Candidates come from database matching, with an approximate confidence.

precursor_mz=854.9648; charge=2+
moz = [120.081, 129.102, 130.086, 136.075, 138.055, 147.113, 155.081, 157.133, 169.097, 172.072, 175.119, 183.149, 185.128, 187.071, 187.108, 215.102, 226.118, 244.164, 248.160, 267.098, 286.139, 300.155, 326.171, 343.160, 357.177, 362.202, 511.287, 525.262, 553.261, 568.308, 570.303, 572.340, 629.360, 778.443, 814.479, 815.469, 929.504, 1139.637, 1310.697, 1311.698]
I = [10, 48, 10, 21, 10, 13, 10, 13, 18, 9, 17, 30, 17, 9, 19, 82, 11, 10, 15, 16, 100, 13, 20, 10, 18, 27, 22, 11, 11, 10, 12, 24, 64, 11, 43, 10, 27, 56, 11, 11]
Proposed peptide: VDALGNPIDGKGPINTK
ID confidence: very high
Error: -0.3 ppm
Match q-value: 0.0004
Observed mass: 1707.915 Da
Cleavage: one end was not made by the enzyme
Residues whose order the peaks leave open: V1-D2, G5-N6, P7-I8, G10-K11, P13-I14
Labelled peaks:
y1-H2O: 129.102
y1-NH3: 130.086
y1: 147.113
internal GP: 155.081
internal AL-CO: 157.133
internal GN: 172.072
internal AL: 185.128
internal DA: 187.071
a2: 187.108
b2: 215.102
y2: 248.160
b3: 286.139
internal DAL: 300.155
internal PID: 326.171
internal DALG: 357.177
y3: 362.202
internal PIDGK: 511.287
b6-NH3: 553.261
internal PIDGKG: 568.308
y5: 572.340
y6: 629.360
y8: 814.479
y9: 929.504
y11: 1139.637
y13: 1310.697
y13 13C: 1311.698

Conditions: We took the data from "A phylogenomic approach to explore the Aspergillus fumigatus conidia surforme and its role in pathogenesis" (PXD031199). Sample conditions: material: conidial surface peptides (trypsin shaving); medium: potato dextrose agar. Digestion: trypsin. Which instrument? Q Exactive HF.